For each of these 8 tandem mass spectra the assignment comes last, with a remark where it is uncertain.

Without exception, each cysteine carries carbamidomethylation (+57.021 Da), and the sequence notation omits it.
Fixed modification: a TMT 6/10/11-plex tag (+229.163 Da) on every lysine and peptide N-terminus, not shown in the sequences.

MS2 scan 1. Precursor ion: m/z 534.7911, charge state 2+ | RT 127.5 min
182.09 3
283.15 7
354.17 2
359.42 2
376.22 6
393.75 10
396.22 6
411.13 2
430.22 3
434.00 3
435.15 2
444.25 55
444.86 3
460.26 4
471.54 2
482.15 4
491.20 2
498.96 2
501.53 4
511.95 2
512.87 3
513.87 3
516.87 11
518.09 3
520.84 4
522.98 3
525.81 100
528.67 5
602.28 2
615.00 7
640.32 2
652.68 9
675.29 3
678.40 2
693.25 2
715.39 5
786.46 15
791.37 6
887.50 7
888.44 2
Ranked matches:
- EAATIATY, probability 0.99
Molecular formula: C45[13C]4H78N9[15N]O16
Calculated monoisotopic mass: 1067.5702 Da
Backbone bonds with an ion: 5 of 7
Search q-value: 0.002
Precursor neutral mass: 1067.568 Da
Labelled peaks:
  182.09 y1
  283.15 y2
  354.17 y3
  430.22 b2
  525.81 precursor-18(2+)
  602.28 b4
  715.39 b5
  786.46 b6
  887.50 b7
  888.44 b7 13C

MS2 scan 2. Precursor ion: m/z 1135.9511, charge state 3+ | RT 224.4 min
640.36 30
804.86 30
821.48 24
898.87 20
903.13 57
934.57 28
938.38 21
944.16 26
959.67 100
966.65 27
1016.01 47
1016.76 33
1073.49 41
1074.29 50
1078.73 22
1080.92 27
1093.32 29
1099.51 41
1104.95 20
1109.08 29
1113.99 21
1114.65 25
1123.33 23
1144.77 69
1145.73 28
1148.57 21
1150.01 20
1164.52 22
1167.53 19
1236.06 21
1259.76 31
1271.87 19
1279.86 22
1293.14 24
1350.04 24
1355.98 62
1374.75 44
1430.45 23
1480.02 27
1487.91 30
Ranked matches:
- YKEWVDQNSPVLLDDPILCDVAK selected as M+1, probability 0.99
Molecular formula: C146[13C]12H249N32[15N]3O45S
Calculated monoisotopic mass: 3403.8306 Da
Backbone bonds with an ion: 11 of 22
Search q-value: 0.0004
Precursor neutral mass: 3404.831 Da (M+1 peak)
Labelled peaks:
  640.36 b6(2+)
  821.48 y5
  898.87 y14(2+)
  903.13 b11(2+)
  934.57 y6
  959.67 b12(2+)
  1016.01 b13(2+)
  1073.49 b14(2+)
  1144.77 y8
  1145.73 y8 13C
  1236.06 b17(2+)
  1259.76 y9
  1279.86 b6
  1293.14 b18(2+)
  1374.75 y10
  1430.45 b20(2+)
  1480.02 b21(2+)
  1487.91 y11

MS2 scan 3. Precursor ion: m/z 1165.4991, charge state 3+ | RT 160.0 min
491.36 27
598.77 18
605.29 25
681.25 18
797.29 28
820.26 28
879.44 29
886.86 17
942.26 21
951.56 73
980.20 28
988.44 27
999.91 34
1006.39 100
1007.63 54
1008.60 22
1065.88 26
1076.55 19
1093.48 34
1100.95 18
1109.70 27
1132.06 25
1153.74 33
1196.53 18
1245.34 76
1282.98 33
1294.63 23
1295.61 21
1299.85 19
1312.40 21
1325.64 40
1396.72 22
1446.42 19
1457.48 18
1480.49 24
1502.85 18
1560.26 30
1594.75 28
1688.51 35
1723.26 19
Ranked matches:
- CDEWSVSSN[Deamidated]GQIECESAESTEDCIDK, probability 0.95
Molecular formula: C135[13C]8H222N34[15N]2O59S3
Calculated monoisotopic mass: 3493.4849 Da
Backbone bonds with an ion: 16 of 25
Precursor neutral mass: 3493.475 Da
Labelled peaks:
  491.36 y2
  598.77 y8(2+)
  820.26 b4
  879.44 y5
  886.86 y13(2+)
  942.26 b14(2+) or y14-18(2+)
  951.56 y14(2+)
  988.44 b6-18
  1006.39 b6 or b15(2+)
  1093.48 b7
  1100.95 y17(2+)
  1109.70 y7
  1196.53 y8
  1245.34 y20(2+)
  1294.63 y21(2+)
  1325.64 y9
  1396.72 y10
  1446.42 b23(2+)
  1480.49 b11
  1502.85 b24(2+)
  1560.26 b25(2+)
  1594.75 y12-18

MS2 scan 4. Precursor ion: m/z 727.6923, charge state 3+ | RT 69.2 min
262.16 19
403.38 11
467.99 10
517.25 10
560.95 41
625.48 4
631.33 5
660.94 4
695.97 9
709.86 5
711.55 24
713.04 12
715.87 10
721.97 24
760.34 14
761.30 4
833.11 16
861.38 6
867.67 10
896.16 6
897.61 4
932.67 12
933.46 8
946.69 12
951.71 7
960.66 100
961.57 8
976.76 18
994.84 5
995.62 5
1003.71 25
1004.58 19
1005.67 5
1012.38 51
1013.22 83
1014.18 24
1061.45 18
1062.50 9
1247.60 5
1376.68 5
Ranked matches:
- SAENETAEGEEKGESR, probability 0.99
Molecular formula: C82[13C]8H147N23[15N]2O37
Calculated monoisotopic mass: 2180.0599 Da
Backbone bonds with an ion: 12 of 15
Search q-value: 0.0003
Organism: Rattus norvegicus
Precursor neutral mass: 2180.055 Da
Labelled peaks:
  262.16 y2
  403.38 y5(2+)
  467.99 y6(2+)
  517.25 b3
  560.95 y8(2+)
  625.48 y9(2+)
  631.33 b4
  660.94 y10(2+)
  711.55 y11(2+)
  721.97 precursor-18(3+)
  760.34 b5
  761.30 b5 13C
  833.11 y13(2+)
  861.38 b6
  867.67 b12(2+)
  896.16 b13(2+)
  897.61 y14(2+)
  960.66 b14(2+)
  1061.45 b8
  1062.50 b8 13C
  1247.60 b10
  1376.68 b11

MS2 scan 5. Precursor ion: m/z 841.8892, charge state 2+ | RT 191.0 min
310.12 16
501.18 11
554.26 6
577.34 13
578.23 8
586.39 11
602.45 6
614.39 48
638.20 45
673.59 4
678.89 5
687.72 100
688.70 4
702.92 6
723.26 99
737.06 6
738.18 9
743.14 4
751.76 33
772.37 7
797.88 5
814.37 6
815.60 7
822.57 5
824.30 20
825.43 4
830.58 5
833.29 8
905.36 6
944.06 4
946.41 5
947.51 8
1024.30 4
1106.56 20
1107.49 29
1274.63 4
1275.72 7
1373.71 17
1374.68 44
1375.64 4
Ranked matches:
- YFYDQCPAVAGY, probability 0.80
- anything else, probability 0.20
Precursor neutral mass: 1681.764 Da
Labelled peaks:
  310.12 y3
  577.34 y6
  946.41 b5
  1106.56 b6
  1274.63 b8
  1373.71 b9

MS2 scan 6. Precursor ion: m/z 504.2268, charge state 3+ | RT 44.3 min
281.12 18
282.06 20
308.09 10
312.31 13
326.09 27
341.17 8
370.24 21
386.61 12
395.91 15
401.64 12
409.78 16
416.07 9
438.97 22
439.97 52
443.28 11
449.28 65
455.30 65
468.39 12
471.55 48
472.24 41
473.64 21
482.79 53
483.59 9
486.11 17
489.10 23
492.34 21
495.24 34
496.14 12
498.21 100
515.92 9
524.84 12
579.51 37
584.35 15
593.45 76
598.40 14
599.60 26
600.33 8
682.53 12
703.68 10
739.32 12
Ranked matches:
- EHQDHTAHCF, probability 0.99
Molecular formula: C61[13C]4H92N19[15N]O20S
Calculated monoisotopic mass: 1509.6622 Da
Backbone bonds with an ion: 5 of 9
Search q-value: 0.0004
Organism: Rattus norvegicus
Precursor neutral mass: 1509.659 Da
Labelled peaks:
  308.09 y2-18
  326.09 y2
  370.24 b4(2+)
  386.61 y6(2+)
  438.97 b5(2+)
  449.28 b9(3+)
  498.21 precursor-18(3+)
  524.84 b7(2+)
  593.45 b8(2+)
  739.32 b4

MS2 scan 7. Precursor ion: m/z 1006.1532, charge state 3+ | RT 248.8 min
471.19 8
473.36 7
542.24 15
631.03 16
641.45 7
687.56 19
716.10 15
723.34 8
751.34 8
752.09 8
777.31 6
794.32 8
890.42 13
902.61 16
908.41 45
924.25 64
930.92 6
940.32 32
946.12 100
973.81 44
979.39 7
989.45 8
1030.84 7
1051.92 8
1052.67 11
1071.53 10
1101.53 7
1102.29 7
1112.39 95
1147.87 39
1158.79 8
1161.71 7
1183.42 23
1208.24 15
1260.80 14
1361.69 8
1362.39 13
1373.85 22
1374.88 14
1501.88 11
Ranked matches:
- QALVEFEDVLGACNAVNYAADNQIY, probability 0.90
Molecular formula: C130[13C]4H203N32[15N]O44S
Calculated monoisotopic mass: 3015.4487 Da
Backbone bonds with an ion: 13 of 24
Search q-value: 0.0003
Organism: Rattus norvegicus
Precursor neutral mass: 3015.438 Da
Labelled peaks:
  631.03 b9(2+)
  641.45 b4
  687.56 b10(2+)
  716.10 b11(2+)
  723.34 y6
  751.34 b12(2+)
  777.31 y7-17
  794.32 y7
  924.25 b15(2+)
  973.81 b16(2+)
  1030.84 b17(2+)
  1071.53 y9
  1112.39 b18(2+)
  1147.87 b19(2+)
  1161.71 b8
  1183.42 b20(2+)
  1260.80 b9
  1361.69 b23(2+)
  1373.85 b10
  1374.88 b10 13C
  1501.88 b12

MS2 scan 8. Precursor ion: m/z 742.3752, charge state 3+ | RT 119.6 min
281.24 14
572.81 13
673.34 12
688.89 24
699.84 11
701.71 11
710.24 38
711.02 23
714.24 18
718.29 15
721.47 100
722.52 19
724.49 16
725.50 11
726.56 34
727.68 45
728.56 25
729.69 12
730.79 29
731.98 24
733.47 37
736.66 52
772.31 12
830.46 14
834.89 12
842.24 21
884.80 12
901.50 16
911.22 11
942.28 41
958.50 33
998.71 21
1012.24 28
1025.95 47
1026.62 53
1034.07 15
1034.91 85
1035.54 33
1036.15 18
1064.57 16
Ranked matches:
- LNTSGQQWYEVERTER, probability 0.90
Molecular formula: C93[13C]4H150N27[15N]O32
Calculated monoisotopic mass: 2224.1075 Da
Backbone bonds with an ion: 8 of 15
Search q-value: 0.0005
Precursor neutral mass: 2224.104 Da
Labelled peaks:
  281.24 y4(2+)
  572.81 b8(2+)
  673.34 y5-17
  736.66 precursor-18(3+)
  772.31 y6-17
  830.46 b6
  884.80 y14(2+)
  901.50 y7-17
  911.22 b13(2+)
  942.28 y15(2+)
  958.50 b7
  1025.95 b15(2+)

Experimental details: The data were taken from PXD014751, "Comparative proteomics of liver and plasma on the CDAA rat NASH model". The sample comes from Rattus norvegicus. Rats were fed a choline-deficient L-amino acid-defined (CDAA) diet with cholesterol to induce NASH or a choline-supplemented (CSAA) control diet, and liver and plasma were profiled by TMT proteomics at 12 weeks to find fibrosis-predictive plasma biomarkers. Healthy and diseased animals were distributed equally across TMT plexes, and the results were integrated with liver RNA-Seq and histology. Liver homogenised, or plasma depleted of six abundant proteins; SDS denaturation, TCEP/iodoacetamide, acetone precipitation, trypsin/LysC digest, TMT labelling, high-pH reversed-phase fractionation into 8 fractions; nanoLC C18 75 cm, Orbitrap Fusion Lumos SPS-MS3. Sample conditions: strain: Han Wistar (RjHan:WI); time: 12 weeks on diet; diet: CDAA and CSAA animals mixed in one TMT plex. The protein sample was treated with trypsin for digestion. Instrument used: Orbitrap Fusion Lumos. Fragmentation used: CID. MS2 resolution: low (0.5 m/z tolerance).